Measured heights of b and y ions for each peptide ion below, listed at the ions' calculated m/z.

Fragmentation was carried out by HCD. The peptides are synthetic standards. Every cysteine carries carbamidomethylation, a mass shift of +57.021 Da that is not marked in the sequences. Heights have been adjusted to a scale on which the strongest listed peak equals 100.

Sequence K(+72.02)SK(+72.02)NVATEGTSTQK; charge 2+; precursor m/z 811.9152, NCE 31
147.113|21 "y1"
275.171|9 "y2"
288.155|30 "b2"
375.685|1 "y7 2+"
376.219|31 "y3"
463.251|33 "y4"
488.271|20 "b3"
564.299|7 "y5"
602.314|31 "b4"
621.320|35 "y6"
701.383|25 "b5"
772.420|2 "b6"
851.411|43 "y8"
873.468|1 "b7"
922.448|100 "y9"
1002.510|2 "b8"
1021.516|23 "y10"
1135.559|35 "y11"
1160.579|2 "b10"
1335.675|18 "y12"
1422.707|15 "y13"

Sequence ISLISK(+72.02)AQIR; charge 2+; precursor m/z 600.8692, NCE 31
175.119|25 "y1"
201.123|31 "b2"
288.203|9 "y2"
314.207|21 "b3"
387.727|7 "y6 2+"
416.262|9 "y3"
427.292|4 "b4"
444.269|6 "y7 2+"
457.271|2 "b8 2+"
487.299|26 "y4"
500.811|9 "y8 2+"
687.415|17 "y5"
774.447|100 "y6"
887.531|54 "y7"
1000.615|23 "y8"
1087.647|23 "y9"

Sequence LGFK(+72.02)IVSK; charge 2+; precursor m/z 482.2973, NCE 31
147.113|59 "y1"
171.113|47 "b2"
234.145|33 "y2"
259.652|2 "b4 2+"
316.194|1 "b5 2+"
318.181|5 "b3"
323.710|1 "y5 2+"
333.213|25 "y3"
397.245|40 "y6 2+"
425.755|1 "y7 2+"
446.297|37 "y4"
518.297|15 "b4"
631.381|5 "b5"
646.413|40 "y5"
793.482|34 "y6"
850.503|100 "y7"

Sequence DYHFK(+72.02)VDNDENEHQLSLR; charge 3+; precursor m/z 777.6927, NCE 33
175.119|42 "y1"
288.203|11 "y2"
375.235|38 "y3"
377.222|34 "y6 2+"
382.174|2 "b5 2+"
416.156|100 "b3"
441.743|6 "y7 2+"
488.319|52 "y4"
498.765|11 "y8 2+"
563.225|23 "b4"
563.286|10 "y9 2+"
616.378|72 "y5"
620.799|5 "y10 2+"
677.821|12 "y11 2+"
735.334|26 "y12 2+"
753.437|64 "y6"
763.341|38 "b5"
784.869|23 "y13 2+"
862.409|22 "b6"
882.479|21 "y7"
884.927|19 "y14 2+"
922.380|4 "b14 2+"
958.461|21 "y15 2+"
977.436|11 "b7"
996.522|30 "y8"
1026.990|7 "y16 2+"
1091.479|5 "b8"
1108.522|8 "y17 2+"
1125.565|12 "y9"
1206.506|11 "b9"
1240.592|12 "y10"
1335.549|7 "b10"
1354.635|13 "y11"
1449.592|4 "b11"
1469.661|21 "y12"
1568.730|13 "y13"
1578.634|7 "b12"

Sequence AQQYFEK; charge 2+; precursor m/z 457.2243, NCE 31
147.113|87 "y1"
200.103|100 "b2"
276.155|53 "y2"
293.647|1 "y4 2+"
328.162|16 "b3"
421.706|1 "y6 2+"
423.224|49 "y3"
491.225|5 "b4"
586.287|65 "y4"
714.346|71 "y5"
842.404|8 "y6"

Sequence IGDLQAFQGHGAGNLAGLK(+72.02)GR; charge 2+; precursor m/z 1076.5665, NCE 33
171.113|4 "b2"
175.119|14 "y1"
232.140|18 "y2"
286.140|50 "b3"
399.224|9 "b4"
432.257|17 "y3"
527.282|6 "b5"
545.341|4 "y4"
598.320|12 "b6"
602.362|26 "y5"
611.836|9 "y12 2+"
640.347|6 "y13 2+"
673.399|21 "y6"
745.388|5 "b7"
777.910|8 "y15 2+"
786.483|10 "y7"
813.429|10 "y16 2+"
873.446|4 "b8"
877.458|5 "y17 2+"
900.526|6 "y8"
930.468|4 "b9"
934.000|12 "y18 2+"
957.548|34 "y9"
991.514|4 "y19 2+"
1020.024|3 "y20 2+"
1028.585|25 "y10"
1085.606|100 "y11"
1124.548|8 "b11"
1195.585|5 "b12"
1222.665|47 "y12"
1279.687|97 "y13"
1366.650|4 "b14"
1407.745|41 "y14"
1479.734|3 "b15"
1550.771|3 "b16"
1554.814|39 "y15"
1625.851|29 "y16"
1753.909|6 "y17"

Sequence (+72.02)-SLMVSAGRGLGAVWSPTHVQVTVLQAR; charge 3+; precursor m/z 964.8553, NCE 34
175.119|58 "y1"
551.290|24 "b11 2+"
575.838|20 "y10 2+"
674.888|21 "y12 2+"
687.415|32 "y6"
718.404|11 "y13 2+"
786.483|29 "y7"
914.542|100 "y8"
1013.610|51 "y9"
1251.717|19 "y11"
1348.770|42 "y12"
1435.802|20 "y13"

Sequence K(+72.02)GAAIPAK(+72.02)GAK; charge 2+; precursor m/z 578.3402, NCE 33
147.113|3 "y1"
218.150|1 "y2"
258.145|18 "b2"
275.171|6 "y3"
322.192|1 "y6 2+"
329.182|49 "b3"
400.219|27 "b4"
441.258|1 "b8 2+"
475.287|9 "y4"
513.303|5 "b5"
546.325|3 "y5"
610.356|1 "b6"
643.377|100 "y6"
681.393|2 "b7"
756.461|18 "y7"
827.499|19 "y8"
881.509|1 "b8"
898.536|18 "y9"
955.557|27 "y10"

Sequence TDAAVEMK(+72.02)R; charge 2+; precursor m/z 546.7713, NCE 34
175.119|66 "y1"
217.082|95 "b2"
288.119|74 "b3"
359.156|22 "b4"
367.697|2 "y5 2+"
375.235|21 "y2"
458.225|2 "b5"
506.276|36 "y3"
587.267|2 "b6"
635.318|100 "y4"
734.387|93 "y5"
805.424|62 "y6"
876.461|60 "y7"
991.488|15 "y8"

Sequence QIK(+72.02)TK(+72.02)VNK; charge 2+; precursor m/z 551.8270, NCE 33
147.113|28 "y1"
242.150|23 "b2"
261.156|65 "y2"
360.224|32 "y3"
431.256|23 "y6 2+"
442.266|7 "b3"
487.798|4 "y7 2+"
543.314|79 "b4"
560.340|39 "y4"
661.388|100 "y5"
861.504|78 "y6"
956.541|3 "b7"
974.588|9 "y7"

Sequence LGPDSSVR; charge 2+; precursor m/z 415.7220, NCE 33
171.113|10 "b2"
175.119|25 "y1"
274.187|3 "y2"
330.669|64 "y6 2+"
359.180|5 "y7 2+"
361.219|9 "y3"
383.193|1 "b4"
448.251|75 "y4"
563.278|100 "y5"
660.331|32 "y6"
717.353|73 "y7"